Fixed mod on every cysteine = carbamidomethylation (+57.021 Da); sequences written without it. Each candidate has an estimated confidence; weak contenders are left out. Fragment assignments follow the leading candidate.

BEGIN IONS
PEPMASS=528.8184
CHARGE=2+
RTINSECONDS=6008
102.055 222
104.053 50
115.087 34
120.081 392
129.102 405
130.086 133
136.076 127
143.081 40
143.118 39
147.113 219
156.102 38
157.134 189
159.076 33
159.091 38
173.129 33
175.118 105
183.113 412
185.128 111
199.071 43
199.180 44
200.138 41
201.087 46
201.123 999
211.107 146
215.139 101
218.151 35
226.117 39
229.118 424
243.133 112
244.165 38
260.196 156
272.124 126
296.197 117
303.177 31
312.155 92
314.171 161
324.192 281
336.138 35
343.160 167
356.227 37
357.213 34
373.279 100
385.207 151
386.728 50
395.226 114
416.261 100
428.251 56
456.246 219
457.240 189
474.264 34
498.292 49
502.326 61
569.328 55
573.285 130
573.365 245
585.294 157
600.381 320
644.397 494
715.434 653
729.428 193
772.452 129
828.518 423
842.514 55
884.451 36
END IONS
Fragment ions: 147.113 [y1 +K]; 260.196 [y2 +L]; 373.279 [y3 +L]; 502.326 [y4 +E]; 573.365 [y5 +A]; 644.397 [y6 +A]; 715.434 [y7 +A]; 828.518 [y8 +I]; 229.118 [b2 +EV]; 129.102 [y1-H2O]; 130.086 [y1-NH3]; 211.107 [b2-H2O]; 324.192 [b3-H2O]; 395.226 [b4-H2O]; 102.055 [a1]; 201.123 [a2]; 115.087 [internal AA-CO]; 143.081 [internal AA]; 157.134 [internal IA-CO]; 185.128 [internal IA]; 201.087 [internal AE]; 215.139 [internal EL-CO]; 243.133 [internal EL]; 272.124 [internal AAE]; 314.171 [internal AEL]; 343.160 [internal AAAE]; 385.207 [internal AAEL]
Possible peptides:
* EVIAAAELLK, probability 99%
Modified residues: none
Error: -0.4 ppm
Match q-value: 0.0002

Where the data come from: The digest was prepared with trypsin. MS2 spectra: HCD, acquired on Q Exactive HF.